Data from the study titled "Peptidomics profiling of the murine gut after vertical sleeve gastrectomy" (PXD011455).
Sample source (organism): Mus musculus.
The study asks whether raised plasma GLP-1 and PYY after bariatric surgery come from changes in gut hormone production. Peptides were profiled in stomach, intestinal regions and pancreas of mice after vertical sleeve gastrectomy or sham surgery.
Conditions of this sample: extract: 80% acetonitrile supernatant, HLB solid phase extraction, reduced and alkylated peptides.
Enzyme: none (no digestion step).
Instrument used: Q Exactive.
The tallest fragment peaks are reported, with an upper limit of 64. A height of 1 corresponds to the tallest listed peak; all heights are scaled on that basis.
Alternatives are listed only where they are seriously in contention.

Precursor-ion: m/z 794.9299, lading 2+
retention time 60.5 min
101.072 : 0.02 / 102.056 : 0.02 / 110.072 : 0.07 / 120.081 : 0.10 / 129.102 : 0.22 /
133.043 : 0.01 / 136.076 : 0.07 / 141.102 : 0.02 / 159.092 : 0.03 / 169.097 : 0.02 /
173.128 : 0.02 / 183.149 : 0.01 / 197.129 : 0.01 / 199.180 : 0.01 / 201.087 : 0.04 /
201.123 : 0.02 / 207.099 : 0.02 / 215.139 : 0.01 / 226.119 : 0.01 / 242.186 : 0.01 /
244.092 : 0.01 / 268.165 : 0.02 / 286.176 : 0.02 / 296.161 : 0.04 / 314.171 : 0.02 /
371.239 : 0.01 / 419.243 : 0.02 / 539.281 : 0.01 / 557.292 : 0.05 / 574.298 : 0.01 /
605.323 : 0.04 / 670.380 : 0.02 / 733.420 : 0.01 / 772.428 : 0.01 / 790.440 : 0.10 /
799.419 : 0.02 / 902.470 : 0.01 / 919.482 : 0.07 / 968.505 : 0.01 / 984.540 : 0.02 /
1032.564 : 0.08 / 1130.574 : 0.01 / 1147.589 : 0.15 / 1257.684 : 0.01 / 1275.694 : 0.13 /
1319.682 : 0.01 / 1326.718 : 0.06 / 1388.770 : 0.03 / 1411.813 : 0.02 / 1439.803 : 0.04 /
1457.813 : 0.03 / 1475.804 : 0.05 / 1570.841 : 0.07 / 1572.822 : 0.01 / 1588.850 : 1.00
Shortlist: {"(ac)-ASLKDLEGKWRLM": "99%"}
Modified residues: acetylation on the N-terminus
Chemical formula: C71H117N19O20S
Monoisotopic mass: 1587.8443 Da
Share of listed intensity explained: 71%
Bond coverage: 12 of 12
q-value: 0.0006
Observed mass: 1587.845 Da
Order not fixed by the main ion series: none
Peaks accounted for: {"y(3) +RLM": 419.243, "y(4) +W": 605.323, "y(5) +K": 733.420, "y(6) +G": 790.440, "y(7) +E": 919.482, "y(8) +L": 1032.564, "y(9) +D": 1147.589, "y(9)^2": 574.298, "y(10) +K": 1275.694, "y(11) +L": 1388.770, "y(12) +S": 1475.804, "b(2) +(ac)-AS": 201.087, "b(3) +L": 314.171, "b(5) +KD": 557.292, "b(6) +L": 670.380, "b(7) +E": 799.419, "b(9) +GK": 984.540, "b(11) +WR": 1326.718, "b(12) +L": 1439.803, "y(9)-NH3": 1130.574, "y(10)-H2O": 1257.684, "b(3)-H2O": 296.161, "b(5)-H2O": 539.281, "a(3)": 286.176, "a(12)": 1411.813, "precursor": 1588.850, "imm. E": 102.056, "imm. W": 159.092}